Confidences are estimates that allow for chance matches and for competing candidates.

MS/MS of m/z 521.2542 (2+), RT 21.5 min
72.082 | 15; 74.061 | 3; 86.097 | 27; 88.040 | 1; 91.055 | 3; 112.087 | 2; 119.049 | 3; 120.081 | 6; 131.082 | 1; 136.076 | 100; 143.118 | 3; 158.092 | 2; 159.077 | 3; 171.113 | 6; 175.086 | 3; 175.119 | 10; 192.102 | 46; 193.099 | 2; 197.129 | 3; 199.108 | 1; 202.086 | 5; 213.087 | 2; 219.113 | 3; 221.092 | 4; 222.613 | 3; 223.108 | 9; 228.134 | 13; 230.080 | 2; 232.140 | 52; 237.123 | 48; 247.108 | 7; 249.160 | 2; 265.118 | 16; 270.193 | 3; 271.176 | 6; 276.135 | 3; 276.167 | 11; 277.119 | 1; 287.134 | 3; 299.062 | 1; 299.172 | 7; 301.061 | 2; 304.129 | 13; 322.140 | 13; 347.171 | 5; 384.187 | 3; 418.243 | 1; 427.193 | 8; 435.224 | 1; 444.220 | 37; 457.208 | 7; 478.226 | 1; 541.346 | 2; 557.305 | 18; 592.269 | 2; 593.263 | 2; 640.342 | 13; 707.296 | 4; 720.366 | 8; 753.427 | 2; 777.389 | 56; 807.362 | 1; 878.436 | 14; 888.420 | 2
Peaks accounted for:
y1 +R: 175.119
y2 +G: 232.140
y3 +D: 347.171
y4 +P: 444.220
y4++: 222.613
y5 +L: 557.305
y6 +Y: 720.366
y7 +G: 777.389
y8 +T: 878.436
b2 +YT: 265.118
b3 +G: 322.140
y1-NH3: 158.092
y4-NH3: 427.193
b2-H2O: 247.108
b3-H2O: 304.129
a2: 237.123
internal TG-CO: 131.082
internal TG: 159.077
internal GY-CO: 193.099
internal PD: 213.087
internal GY: 221.092
internal TGYL: 435.224
imm. T: 74.061
imm. L/I: 86.097
imm. D: 88.040
imm. R-NH3: 112.087
imm. Y: 136.076
Rank 1: YTGYLPDGR [near certain]
Mods: none
Matched intensity: 69%
Bonds covered: 8 of 8
Observed mass: 1040.494 Da
Stretches of unproven order: none

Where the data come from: The sample is from Myxococcus xanthus DK 1622. Sample details: strain: DK1622 derivative. The peptides come from proteins digested with trypsin. The experiment used Q Exactive as its mass spectrometer.